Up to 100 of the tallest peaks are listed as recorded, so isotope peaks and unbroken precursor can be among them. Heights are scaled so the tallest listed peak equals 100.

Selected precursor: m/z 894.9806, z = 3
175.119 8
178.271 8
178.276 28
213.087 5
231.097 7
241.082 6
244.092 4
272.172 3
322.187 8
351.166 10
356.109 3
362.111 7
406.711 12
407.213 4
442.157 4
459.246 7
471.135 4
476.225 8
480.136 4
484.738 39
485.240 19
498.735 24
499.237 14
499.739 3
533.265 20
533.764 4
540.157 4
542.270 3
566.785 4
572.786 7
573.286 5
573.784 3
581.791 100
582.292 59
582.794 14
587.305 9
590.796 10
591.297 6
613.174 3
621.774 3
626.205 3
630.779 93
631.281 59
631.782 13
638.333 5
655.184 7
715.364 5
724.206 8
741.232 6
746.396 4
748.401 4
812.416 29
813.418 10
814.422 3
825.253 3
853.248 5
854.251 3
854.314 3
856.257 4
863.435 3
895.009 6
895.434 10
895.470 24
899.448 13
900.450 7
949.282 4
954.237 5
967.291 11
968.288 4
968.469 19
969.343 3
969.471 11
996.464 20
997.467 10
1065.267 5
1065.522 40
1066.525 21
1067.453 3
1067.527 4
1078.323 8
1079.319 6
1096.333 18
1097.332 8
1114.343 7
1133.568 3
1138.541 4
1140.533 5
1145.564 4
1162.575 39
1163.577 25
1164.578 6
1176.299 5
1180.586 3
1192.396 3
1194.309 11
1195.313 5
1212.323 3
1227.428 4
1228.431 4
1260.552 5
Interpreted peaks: y1 +R at 175.119 | y2 +F at 322.187 | y3 +H at 459.246 | y4 +Q at 587.305 | y5 +Q at 715.364 | y6 +P at 812.416 | y6^2+ at 406.711 | y7 +S at 899.448 | y10 +PPS[Phospho] at 1260.552 | y10^2+ at 630.779 | y8-H3PO4 at 968.469 | y8-H3PO4^2+ at 484.738 | y9-H3PO4 at 1065.522 | y9-H3PO4^2+ at 533.265 | y10-H3PO4 at 1162.575 | y10-H3PO4^2+ at 581.791 | y10-H2O^2+ at 621.774 | y11-H3PO4^2+ at 638.333 | b2-H2O at 241.082 | b3-H2O at 356.109 | b4-H2O at 471.135 | b10-H3PO4 at 1212.323 | a2 at 231.097 | internal EN at 244.092 | internal PPS[Phospho] at 362.111 | y6^2+ M+1 at 407.213 | y8-H3PO4^2+ M+1 at 485.240 | y9-H3PO4^2+ M+1 at 533.764 | y10-H3PO4^2+ M+1 at 582.292 | y10-H3PO4^2+ M+2 at 582.794 | y10^2+ M+1 at 631.281 | y10^2+ M+2 at 631.782 | y6 M+1 at 813.418 | y6 M+2 at 814.422 | y7 M+1 at 900.450 | y8-H3PO4 M+1 at 969.471 | y9-H3PO4 M+1 at 1066.525 | y9-H3PO4 M+2 at 1067.527 | y10-H3PO4 M+1 at 1163.577 | y10-H3PO4 M+2 at 1164.578
Ranked matches:
  EEDDS[Phospho]DS[Phospho]ENELPPS[Phospho]SPQQHFR 85%
Mods: phosphorylation on S5, phosphorylation on S7 and phosphorylation on S14
Molecular formula: C100H150N29O52P3
Theoretical neutral mass: 2681.9197 Da
Matched intensity: 65%
Bonds covered: 8 of 20
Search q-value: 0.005
From protein: DNA replication licensing factor MCM2 (MCM2, P29469)
Position in protein: 10-30
Taxon: Saccharomyces cerevisiae
Stretches of unproven order: E1-L11, P12-S14

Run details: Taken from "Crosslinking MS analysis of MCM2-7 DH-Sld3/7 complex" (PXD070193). Biological source: Saccharomyces cerevisiae. Sample details: run type: fraction series; material: purified MCM2-7 double hexamer-Sld3/Sld7 protein complex; treatment: BS3 crosslinking; dose: 5 mM BS3; extract: tryptic peptides, size exclusion enriched crosslinked peptides; fraction: SEC fraction 10. The digesting enzyme was trypsin. Instrument = Orbitrap Fusion Lumos.